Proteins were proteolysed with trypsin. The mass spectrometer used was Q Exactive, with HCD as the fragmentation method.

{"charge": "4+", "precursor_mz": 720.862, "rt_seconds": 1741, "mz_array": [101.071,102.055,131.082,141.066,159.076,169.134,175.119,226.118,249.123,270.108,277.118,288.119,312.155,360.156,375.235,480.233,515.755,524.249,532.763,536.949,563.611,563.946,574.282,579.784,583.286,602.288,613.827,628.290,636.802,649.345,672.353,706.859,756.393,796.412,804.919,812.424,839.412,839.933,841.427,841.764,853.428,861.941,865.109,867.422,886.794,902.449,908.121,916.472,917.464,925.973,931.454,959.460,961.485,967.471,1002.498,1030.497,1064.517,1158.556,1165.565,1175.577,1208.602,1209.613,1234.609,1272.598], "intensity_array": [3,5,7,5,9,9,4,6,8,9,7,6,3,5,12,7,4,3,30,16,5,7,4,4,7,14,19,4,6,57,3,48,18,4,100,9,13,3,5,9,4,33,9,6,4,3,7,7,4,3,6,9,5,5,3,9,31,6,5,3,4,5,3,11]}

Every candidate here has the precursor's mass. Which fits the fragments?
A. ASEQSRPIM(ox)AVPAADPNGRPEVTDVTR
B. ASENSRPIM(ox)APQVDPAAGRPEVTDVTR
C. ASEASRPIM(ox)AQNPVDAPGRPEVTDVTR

Option C. Per candidate, the matched b and y ions number 7 for A, 7 for B and 27 for C.

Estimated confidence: 0.99
Peak annotations: 175.119 = y1, 375.235 = y3, 916.472 = y8, 613.827 = y11^2, 649.345 = y12^2, 706.859 = y13^2, 756.393 = y14^2, 804.919 = y15^2, 536.949 = y15^3, 861.941 = y16^2, 925.973 = y17^2, 961.485 = y18^2, 841.427 = y23^3, 865.109 = y24^3, 908.121 = y25^3, 159.076 = b2, 288.119 = b3, 602.288 = b6, 812.424 = b8, 959.460 = b9, 480.233 = b9^2, 1030.497 = b10, 515.755 = b10^2, 1158.556 = b11, 579.784 = b11^2, 1272.598 = b12, 636.802 = b12^2, 574.282 = y5-NH3, 1209.613 = y11-NH3, 796.412 = y15-NH3^2, 853.428 = y16-NH3^2, 917.464 = y17-NH3^2, 141.066 = b2-H2O, 270.108 = b3-H2O, 1208.602 = b12-CH4SO, 628.290 = b12-NH3^2, 867.422 = b17-H2O^2, 131.082 = a2, 1002.498 = a10, 226.118 = internal-APG, 312.155 = internal-PVD, 101.071 = Imm-Q, 102.055 = Imm-E, 841.764 = y23^3 isotope
Apparently also in the isolation window: EFTPQMQAAYQK (2+, m/z 721.34): 277.118 = b2, 839.412 = y7, 967.471 = y8, 1064.517 = y9, 1165.565 = y10